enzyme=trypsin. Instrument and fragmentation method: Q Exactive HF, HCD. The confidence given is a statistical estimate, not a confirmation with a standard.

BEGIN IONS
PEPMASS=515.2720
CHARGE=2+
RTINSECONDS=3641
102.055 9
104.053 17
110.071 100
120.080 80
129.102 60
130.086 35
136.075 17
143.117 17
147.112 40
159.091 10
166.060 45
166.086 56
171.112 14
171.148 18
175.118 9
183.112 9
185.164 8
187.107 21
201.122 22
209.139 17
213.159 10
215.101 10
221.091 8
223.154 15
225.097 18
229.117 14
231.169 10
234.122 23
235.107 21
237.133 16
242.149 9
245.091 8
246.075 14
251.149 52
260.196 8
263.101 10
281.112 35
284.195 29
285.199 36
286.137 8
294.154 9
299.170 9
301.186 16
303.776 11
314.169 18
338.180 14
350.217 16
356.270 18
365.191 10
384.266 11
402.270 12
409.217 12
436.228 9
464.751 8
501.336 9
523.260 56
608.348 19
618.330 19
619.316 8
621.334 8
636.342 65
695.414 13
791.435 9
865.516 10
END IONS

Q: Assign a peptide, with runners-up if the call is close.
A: HSIANLIDF
ID confidence: very strong
Alternatives: none

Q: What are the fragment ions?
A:
* 110.071 = Imm-H
* 120.080 = Imm-F
* 166.086 = y1
* 225.097 = b2
* 263.101 = y2-18
* 281.112 = y2
* 299.170 = internal-IAN
* 338.180 = b3
* 409.217 = b4
* 523.260 = b5
* 608.348 = a6
* 618.330 = b6-18
* 619.316 = b6-17
* 636.342 = b6

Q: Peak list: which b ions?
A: b2, b3, b4, b5 and b6.